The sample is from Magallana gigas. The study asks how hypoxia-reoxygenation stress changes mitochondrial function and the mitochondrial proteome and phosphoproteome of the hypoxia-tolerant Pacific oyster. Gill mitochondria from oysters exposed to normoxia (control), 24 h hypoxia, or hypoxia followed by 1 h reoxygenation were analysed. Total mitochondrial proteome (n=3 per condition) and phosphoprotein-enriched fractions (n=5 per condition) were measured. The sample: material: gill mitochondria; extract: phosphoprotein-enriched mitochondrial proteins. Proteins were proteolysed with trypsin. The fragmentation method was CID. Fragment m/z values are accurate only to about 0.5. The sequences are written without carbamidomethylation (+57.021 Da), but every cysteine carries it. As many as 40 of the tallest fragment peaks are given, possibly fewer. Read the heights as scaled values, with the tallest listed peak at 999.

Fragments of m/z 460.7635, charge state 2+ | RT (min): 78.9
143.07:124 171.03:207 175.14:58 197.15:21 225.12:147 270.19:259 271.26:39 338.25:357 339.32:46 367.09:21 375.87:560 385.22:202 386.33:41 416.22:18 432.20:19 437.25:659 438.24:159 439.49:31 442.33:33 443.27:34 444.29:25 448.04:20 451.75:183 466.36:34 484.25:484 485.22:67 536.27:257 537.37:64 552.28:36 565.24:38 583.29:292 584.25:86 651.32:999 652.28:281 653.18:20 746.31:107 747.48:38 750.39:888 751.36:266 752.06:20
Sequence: GLVDVVYR (firm, 99%)
Modified residues: none
Matched intensity: 93%
Backbone bonds with an ion: 6 of 7
Peak assignments:
143.07 124 a2
171.03 207 b2
175.14 58 y1
197.15 21 unassigned
225.12 147 unassigned
270.19 259 b3
271.26 39 unassigned
338.25 357 y2
339.32 46 unassigned
367.09 21 b4-H2O
375.87 560 y6^2+
385.22 202 b4
386.33 41 b4 isotope
416.22 18 unassigned
432.20 19 unassigned
437.25 659 y3
438.24 159 y3 isotope
439.49 31 unassigned
442.33 33 unassigned
443.27 34 unassigned
444.29 25 unassigned
448.04 20 unassigned
451.75 183 precursor-H2O^2+
466.36 34 b5-H2O
484.25 484 b5
485.22 67 b5 isotope
536.27 257 y4
537.37 64 y4 isotope
552.28 36 unassigned
565.24 38 b6-H2O
583.29 292 b6
584.25 86 b6 isotope
651.32 999 y5
652.28 281 y5 isotope
653.18 20 unassigned
746.31 107 b7
747.48 38 b7 isotope
750.39 888 y6
751.36 266 y6 isotope
752.06 20 unassigned